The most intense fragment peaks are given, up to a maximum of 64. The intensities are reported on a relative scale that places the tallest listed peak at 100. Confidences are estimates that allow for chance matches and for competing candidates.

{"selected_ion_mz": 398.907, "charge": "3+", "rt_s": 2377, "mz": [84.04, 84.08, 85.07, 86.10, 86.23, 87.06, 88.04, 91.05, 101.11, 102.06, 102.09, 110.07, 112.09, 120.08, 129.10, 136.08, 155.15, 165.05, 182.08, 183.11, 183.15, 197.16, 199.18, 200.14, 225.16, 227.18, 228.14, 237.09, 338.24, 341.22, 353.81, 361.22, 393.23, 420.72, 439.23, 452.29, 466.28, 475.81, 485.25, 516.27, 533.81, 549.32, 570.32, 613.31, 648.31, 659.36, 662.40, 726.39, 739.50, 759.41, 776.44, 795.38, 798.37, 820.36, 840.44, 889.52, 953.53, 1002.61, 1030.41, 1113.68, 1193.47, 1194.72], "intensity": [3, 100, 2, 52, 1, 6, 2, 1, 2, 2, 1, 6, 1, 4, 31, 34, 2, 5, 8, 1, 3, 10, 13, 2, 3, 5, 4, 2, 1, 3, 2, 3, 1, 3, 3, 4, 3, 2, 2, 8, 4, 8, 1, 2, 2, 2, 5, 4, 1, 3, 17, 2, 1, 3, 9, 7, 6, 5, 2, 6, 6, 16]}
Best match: KIINLM[Oxidation]RKY
Certainty: firm, 99%
Molecular formula: C54H95N15O13S
Calculated monoisotopic mass: 1193.6954 Da
Explained intensity: 62%
Bonds covered: 7 of 8
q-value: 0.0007
Neutral mass: 1193.699 Da
Identified fragments: 84.08 (Imm-K-NH3); 86.10 (Imm-L/I); 136.08 (Imm-Y); 776.44 (y(6)-CH4SO); 840.44 (y(6)); 182.08 (y(1)); 889.52 (y(7)-CH4SO); 953.53 (y(7)); 87.06 (Imm-N); 1002.61 (y(8)-CH4SO); 662.40 (y(5)-CH4SO); 726.39 (y(5)); 452.29 (b(4)-NH3); 533.81 (y(8)++); 341.22 (internal-IIN); 420.72 (y(6)++); 225.16 (b(2)-NH3); 466.28 (y(3)); 613.31 (y(4)); 101.11 (a(1)); 112.09 (Imm-R-NH3); 338.24 (b(3)-NH3); 393.23 (precursor-NH3+++)

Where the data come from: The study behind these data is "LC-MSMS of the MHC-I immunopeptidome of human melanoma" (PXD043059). organism=Homo sapiens. Experimental condition: extract: MHC class I immunoprecipitated peptides. The spectra come from peptides that were not subjected to protease digestion. Instrument | orbitrap.